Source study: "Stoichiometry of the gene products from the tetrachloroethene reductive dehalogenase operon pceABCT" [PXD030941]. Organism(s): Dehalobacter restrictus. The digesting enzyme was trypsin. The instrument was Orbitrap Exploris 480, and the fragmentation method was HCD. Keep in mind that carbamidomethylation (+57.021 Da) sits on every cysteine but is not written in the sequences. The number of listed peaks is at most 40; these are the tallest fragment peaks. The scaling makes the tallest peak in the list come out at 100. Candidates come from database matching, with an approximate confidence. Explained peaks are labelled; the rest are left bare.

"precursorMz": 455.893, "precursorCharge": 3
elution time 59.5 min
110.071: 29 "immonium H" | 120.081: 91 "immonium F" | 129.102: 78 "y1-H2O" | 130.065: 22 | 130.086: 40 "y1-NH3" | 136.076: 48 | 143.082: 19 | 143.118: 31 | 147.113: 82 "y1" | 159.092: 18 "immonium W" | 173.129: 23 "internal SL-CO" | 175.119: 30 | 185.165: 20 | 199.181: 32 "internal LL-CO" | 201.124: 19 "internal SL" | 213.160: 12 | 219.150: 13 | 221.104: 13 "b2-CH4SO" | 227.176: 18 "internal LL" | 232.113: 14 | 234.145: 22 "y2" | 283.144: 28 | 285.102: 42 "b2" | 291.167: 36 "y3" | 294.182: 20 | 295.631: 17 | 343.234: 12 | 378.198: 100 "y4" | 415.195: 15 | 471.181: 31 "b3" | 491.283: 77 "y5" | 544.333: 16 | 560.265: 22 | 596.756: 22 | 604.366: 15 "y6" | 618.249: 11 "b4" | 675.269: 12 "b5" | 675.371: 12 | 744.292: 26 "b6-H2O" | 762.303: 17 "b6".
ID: M(+15.99)HWFGSLLSGSK 99%
Formula: C62H92N16O17S | Intensity explained: 69% | From protein: AMP-binding protein (GQ588_07940, A0A857DJM7) | Residues: 241-252 | Stretches of unproven order: M1-H2